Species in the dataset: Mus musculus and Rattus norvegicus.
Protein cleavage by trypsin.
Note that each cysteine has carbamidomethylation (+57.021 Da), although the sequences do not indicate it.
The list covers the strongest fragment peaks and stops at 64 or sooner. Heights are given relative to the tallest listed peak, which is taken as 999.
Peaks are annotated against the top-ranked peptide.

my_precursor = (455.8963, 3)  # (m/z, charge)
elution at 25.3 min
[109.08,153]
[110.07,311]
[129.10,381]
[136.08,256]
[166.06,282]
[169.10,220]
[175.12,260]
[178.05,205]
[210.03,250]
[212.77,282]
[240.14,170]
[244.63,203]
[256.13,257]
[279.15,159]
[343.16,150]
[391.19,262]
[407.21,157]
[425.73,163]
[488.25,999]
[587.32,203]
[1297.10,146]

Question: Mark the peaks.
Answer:
* 175.12 = y1 +R
* 391.19 = y3 +SE
* 488.25 = y4 +P
* 244.63 = y4^2
* 587.32 = y5 +V
* 166.06 = b1 +[+27.9949]-H
* 279.15 = b2 +I
* 407.21 = b3 +Q
* 343.16 = y6-17^2
* 110.07 = imm(H)

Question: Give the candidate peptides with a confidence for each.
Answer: [+27.9949]-HIQKEDVPSER
Probability correct: 85%
Also possible: n/a

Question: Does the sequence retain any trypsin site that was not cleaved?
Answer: Missed cleavage count: 1; located after K4.

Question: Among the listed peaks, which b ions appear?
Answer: b1, b2 and b3.